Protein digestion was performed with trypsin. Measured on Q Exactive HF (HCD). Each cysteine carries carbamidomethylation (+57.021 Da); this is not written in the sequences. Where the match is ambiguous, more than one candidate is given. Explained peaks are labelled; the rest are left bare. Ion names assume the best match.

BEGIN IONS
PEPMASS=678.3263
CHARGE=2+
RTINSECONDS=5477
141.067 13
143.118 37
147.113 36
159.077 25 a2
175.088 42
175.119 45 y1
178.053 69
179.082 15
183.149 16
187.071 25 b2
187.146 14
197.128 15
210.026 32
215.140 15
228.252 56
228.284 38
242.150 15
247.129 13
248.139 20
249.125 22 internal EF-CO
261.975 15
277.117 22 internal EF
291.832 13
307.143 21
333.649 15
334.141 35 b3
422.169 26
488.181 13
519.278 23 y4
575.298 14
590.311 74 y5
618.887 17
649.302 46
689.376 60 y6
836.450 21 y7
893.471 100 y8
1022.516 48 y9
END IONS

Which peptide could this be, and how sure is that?
GEFEGFVAMVNR
P(correct): 99%

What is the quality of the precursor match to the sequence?
The m/z should be 678.3243 in theory, so the error is +3.0 ppm.

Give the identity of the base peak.
m/z 893.471 is y8: the last 8 residues (GFVAMVNR), charge 1+.